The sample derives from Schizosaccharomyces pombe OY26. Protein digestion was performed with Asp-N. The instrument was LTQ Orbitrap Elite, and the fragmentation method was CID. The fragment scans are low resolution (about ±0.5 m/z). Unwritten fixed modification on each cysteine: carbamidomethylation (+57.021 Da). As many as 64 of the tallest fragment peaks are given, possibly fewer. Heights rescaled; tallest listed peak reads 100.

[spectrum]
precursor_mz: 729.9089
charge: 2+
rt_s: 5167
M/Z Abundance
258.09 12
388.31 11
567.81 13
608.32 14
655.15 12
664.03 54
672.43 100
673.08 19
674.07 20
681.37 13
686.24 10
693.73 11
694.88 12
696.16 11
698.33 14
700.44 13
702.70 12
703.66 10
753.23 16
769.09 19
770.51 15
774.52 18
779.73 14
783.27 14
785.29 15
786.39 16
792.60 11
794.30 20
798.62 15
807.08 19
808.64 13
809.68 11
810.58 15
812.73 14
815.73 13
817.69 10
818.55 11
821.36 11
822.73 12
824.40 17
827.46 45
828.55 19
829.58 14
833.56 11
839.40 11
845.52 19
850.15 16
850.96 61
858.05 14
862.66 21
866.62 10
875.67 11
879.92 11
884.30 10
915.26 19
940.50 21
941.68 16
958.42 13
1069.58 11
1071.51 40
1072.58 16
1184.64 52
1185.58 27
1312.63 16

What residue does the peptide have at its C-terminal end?
That is lysine (K).

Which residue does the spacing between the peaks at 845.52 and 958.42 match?
The separation is 112.90, consistent with leucine or isoleucine (L/I) at residue mass 113.08.

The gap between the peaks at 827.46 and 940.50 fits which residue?
A difference of 113.04 is observed; it matches leucine or isoleucine (L/I), residue mass 113.08.

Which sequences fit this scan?
DQGSMLGRLLIQK [99%]

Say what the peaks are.
672.43 y12 2+, 1184.64 b11, 827.46 y7, 1071.51 y9 or b10, 1185.58 b11 iso1, 940.50 y8, 845.52 b8, 828.55 y7 iso1, 1312.63 b12, 941.68 y8 iso1, 770.51 y6, 608.32 y11 2+, 958.42 b9, 258.09 y2-NH3, 388.31 y3

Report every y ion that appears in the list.
y3, y6, y7, y8, y11 and y12.

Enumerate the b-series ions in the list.
b8, b9, b11 and b12.

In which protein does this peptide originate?
Multifunctional protein ura1 (ura1, Q09794), residues 189 to 201.

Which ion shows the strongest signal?
Peak m/z 672.43 -> y12 2+: the last 12 residues (QGSMLGRLLIQK), charge 2+.